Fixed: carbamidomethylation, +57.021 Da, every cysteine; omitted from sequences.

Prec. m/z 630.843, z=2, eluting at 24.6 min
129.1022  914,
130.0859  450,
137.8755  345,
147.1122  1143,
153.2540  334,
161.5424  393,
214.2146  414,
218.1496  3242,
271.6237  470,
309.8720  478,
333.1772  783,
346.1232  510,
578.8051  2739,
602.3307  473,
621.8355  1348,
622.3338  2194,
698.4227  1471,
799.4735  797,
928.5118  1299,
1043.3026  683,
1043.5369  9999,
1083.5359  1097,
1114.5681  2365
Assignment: RLELSVTEDAK
Certainty: 99%
Runners-up: none found
Molecular formula: C53H93N15O20; Matched intensity: 78%; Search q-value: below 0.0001; From protein: Chaperone protein ClpB (clpB, A0A0D8FVV8); Species: Ferrimicrobium acidiphilum; Observed mass: 1259.671 Da; Residues whose order the peaks leave open: R1-V6
What each peak is:
- b9, 1043.5369
- y2, 218.1496
- b10, 1114.5681
- p-NH3++, 622.3338
- b6, 698.4227
- p-H2O++, 621.8355
- b8, 928.5118
- y1, 147.1122
- y1-H2O, 129.1022
- b7, 799.4735
- y3, 333.1772
- TED internal, 346.1232
- y1-NH3, 130.0859

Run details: The sample was taken from Ferrimicrobium acidiphilum DSM 19497. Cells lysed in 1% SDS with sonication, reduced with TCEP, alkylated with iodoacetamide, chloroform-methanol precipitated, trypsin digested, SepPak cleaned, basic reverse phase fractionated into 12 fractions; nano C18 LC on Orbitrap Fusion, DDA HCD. The sample: strain: DSM 19497; material: cells. For digestion, trypsin was used. Peptides were fragmented with HCD and the spectra were recorded on Orbitrap Fusion.